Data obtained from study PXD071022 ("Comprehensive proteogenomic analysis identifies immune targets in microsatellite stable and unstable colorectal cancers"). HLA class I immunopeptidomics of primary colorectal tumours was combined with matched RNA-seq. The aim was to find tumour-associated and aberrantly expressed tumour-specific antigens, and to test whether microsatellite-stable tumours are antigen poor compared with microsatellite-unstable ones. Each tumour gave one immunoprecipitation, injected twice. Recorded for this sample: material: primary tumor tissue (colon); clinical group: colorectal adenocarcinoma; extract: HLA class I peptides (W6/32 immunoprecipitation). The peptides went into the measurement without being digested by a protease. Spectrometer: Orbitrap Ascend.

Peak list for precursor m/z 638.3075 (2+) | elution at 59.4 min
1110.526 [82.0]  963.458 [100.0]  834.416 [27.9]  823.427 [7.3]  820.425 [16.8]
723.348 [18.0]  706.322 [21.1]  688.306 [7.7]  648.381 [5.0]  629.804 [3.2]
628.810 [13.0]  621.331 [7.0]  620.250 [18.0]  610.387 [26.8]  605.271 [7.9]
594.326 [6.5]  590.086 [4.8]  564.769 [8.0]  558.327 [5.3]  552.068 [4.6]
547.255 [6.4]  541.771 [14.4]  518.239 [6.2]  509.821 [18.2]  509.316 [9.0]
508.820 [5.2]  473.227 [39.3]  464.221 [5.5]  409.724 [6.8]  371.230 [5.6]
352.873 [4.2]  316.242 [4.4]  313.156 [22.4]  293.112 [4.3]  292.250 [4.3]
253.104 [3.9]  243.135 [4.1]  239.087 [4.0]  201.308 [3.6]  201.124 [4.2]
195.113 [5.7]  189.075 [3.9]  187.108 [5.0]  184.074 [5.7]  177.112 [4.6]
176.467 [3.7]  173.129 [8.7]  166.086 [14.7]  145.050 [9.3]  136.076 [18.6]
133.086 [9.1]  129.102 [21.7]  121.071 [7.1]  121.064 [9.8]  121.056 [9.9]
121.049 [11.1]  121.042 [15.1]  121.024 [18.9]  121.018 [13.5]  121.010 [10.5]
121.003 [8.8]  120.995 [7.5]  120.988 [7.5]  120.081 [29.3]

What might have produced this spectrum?
RTMESTKEFF
Assignment confidence: 0.99

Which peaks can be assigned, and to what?
120.08 = F immonium, 166.09 = y1, 313.16 = y2, 473.23 = b8-18^2+, 518.24 = b4, 547.26 = b9-17^2+, 605.27 = b5, 688.31 = b6-18, 706.32 = b6, 834.42 = b7, 963.46 = b8, 1110.53 = b9

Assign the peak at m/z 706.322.
m/z 706.322 represents b6, namely the first 6 residues (RTMEST), charge 1+.

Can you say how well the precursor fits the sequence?
Computed m/z 638.3055, giving +3.1 ppm error.